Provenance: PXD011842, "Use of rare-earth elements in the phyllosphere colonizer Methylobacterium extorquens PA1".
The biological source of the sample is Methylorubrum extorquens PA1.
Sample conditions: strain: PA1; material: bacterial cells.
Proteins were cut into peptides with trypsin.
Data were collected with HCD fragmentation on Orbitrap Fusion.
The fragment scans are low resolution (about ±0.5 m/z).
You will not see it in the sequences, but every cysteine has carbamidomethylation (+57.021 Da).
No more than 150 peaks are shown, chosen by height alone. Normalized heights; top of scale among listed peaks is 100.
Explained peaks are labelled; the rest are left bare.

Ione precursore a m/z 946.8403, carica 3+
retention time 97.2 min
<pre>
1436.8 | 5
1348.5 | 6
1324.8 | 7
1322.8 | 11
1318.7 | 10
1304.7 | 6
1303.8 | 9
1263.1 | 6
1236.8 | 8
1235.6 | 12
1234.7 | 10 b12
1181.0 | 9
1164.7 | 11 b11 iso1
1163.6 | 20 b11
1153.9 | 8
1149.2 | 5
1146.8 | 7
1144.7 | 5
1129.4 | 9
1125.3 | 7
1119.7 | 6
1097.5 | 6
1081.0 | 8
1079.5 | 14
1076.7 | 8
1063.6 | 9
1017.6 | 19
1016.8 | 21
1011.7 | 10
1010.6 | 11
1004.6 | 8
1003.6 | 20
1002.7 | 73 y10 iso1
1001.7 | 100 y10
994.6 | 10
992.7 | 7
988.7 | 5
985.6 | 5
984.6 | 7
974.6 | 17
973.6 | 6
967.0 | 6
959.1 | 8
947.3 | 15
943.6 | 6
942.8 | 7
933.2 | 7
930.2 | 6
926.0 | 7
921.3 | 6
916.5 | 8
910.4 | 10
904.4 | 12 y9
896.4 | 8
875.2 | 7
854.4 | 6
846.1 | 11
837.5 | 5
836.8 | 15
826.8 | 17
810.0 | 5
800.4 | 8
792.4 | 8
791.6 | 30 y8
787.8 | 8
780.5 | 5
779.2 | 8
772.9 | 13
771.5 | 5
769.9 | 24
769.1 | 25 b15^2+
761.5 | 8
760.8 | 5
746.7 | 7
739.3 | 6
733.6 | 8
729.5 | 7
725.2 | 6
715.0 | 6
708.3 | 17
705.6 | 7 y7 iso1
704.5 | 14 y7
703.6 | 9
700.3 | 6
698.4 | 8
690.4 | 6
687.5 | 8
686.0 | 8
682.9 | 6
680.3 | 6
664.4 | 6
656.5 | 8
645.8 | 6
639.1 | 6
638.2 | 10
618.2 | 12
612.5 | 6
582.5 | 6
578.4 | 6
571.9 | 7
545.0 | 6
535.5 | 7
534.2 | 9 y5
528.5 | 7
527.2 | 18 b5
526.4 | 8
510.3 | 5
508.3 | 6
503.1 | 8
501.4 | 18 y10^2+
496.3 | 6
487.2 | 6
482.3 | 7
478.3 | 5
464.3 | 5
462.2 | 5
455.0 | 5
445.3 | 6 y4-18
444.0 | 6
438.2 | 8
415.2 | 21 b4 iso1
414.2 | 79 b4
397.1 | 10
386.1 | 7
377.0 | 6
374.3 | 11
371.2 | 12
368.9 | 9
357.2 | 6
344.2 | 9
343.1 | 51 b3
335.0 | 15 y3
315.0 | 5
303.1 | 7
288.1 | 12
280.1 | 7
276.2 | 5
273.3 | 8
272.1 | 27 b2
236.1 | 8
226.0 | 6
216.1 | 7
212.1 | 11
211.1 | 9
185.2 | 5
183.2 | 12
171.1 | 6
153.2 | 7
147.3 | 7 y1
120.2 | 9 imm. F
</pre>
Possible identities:
- (carb)-VEAALPAHAIFASNTSTLPISGLAQTSK, 0.90
Chemical formula: C125H204N34O41
Precursor error: +2.4 ppm
Intensity explained: 35%
Bond coverage: 14 of 27
Neutral mass: 2837.499 Da
Order taken from the database: V1-E2, P6-F11, S13-T15, S16-L18, G22-L23, A24-Q25, T26-S27